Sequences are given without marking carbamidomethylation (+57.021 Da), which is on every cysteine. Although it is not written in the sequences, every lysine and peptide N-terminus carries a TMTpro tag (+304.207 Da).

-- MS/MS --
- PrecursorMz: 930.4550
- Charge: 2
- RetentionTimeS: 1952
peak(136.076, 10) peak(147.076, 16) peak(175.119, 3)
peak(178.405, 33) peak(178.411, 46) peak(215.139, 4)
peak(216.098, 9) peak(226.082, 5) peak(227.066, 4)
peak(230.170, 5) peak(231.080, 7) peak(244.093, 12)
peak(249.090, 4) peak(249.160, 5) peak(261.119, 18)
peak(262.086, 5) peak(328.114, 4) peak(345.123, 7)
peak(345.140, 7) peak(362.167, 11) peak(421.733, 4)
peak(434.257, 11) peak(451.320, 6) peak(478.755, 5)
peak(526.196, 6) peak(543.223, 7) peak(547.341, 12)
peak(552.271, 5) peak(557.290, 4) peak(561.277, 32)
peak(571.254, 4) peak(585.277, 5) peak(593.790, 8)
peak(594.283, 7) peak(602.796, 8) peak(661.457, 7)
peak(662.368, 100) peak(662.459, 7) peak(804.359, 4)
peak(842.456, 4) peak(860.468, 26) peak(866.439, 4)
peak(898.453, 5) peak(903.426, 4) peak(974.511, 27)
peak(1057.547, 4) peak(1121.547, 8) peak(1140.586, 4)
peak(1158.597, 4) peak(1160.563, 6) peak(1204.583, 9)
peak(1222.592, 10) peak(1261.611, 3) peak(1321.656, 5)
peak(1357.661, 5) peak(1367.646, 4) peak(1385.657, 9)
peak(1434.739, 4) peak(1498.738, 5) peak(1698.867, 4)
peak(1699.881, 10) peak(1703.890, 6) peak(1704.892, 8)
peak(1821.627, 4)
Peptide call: ELDPTNM[Oxidation]TYITNQ (almost certain)
Modified residues: oxidation on M7 | Monoisotopic mass: 1858.8943 Da | Mass error: +0.6 ppm | Species: Homo sapiens | Neutral mass: 1858.895 Da | Specificity: one end was not made by the enzyme
Annotation: immonium Y (136.076) | y_1 (147.076) | internal-IT (215.139) | internal-TN (216.098) | internal-M[Oxidation]T-H2O (231.080) | y_2-NH3 (244.093) | internal-M[Oxidation]T (249.090) | y_2 (261.119) | internal-NM[Oxidation] (262.086) | y_3-NH3 (345.140) | y_3 (362.167) | b_1 (434.257) | internal-NM[Oxidation]TY (526.196) | b_2 (547.341) | b_3 (662.368) | b_5-H2O (842.456) | b_5 (860.468) | p-CH4SO^2 (898.453) | b_6 (974.511) | b_7-CH4SO (1057.547) | b_7 (1121.547) | b_8-CH4SO (1158.597) | b_8-H2O (1204.583) | b_8 (1222.592) | b_9-CH4SO (1321.656) | a_9 (1357.661) | b_9-H2O (1367.646) | b_9 (1385.657) | b_10-CH4SO (1434.739) | b_10 (1498.738)

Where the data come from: Source species: Homo sapiens. The digestion used trypsin. Tandem mass spectra were obtained on Orbitrap Fusion Lumos by means of HCD fragmentation.